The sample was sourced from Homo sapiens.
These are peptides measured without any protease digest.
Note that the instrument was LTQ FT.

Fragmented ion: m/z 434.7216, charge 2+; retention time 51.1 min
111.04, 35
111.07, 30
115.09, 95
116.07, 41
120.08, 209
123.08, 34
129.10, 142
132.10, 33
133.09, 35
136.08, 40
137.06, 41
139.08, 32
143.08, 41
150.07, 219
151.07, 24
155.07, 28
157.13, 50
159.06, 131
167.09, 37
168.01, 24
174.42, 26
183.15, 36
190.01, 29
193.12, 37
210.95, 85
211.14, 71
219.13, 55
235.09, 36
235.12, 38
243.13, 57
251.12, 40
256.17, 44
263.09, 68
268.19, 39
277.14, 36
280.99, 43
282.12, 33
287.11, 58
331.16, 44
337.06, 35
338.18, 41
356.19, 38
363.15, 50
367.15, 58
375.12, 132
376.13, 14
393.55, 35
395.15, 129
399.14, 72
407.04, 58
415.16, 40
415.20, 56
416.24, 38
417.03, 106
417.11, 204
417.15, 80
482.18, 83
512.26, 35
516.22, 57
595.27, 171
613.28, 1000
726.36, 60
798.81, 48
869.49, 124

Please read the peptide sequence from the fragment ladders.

The precursor at m/z 434.7216 with charge 2+ has a neutral mass of 867.429 Da.

Take water plus a proton (19.018) as the start and read the y series from the C-terminus:
y1 132.10: +113.08 = L/I
y2 219.13: +87.03 = S
y3 356.19: +137.06 = H
y5 516.22: +160.03 = tentatively C + G, order unknown
y6 613.28: +97.06 = P
y7 726.36: +113.08 = L/I
What remains between the final y ion and the whole peptide (MH+)? 142.08 = a mass that would fit A + A

Starting from a proton (1.007), the b series reads from the N-terminus:
b2 143.08: +142.07 = a mass that would fit A + A
b3 256.17: +113.09 = L/I

Partial sequence: <gap 142.07>LP<gap 160.03>HSL. Any L could be I.

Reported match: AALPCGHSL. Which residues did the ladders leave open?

Gap 142.07 -> AA (142.074)
Gap 160.03 -> CG (160.031)
Total: 867.427 Da calculated, 867.429 Da from the precursor.

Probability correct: 0.99
Peaks accounted for: 613.28 (y(6)) | 595.27 (y(6)-H2O) | 395.15 (int PCGH) | 115.09 (a(2)) | 482.18 (int PCGHS) | 726.36 (y(7)) | 516.22 (y(5)) | 219.13 (y(2)) | 256.17 (b(3)) | 143.08 (b(2)) | 338.18 (y(3)-H2O) | 356.19 (y(3)) | 132.10 (y(1)) | 282.12 (int GHS)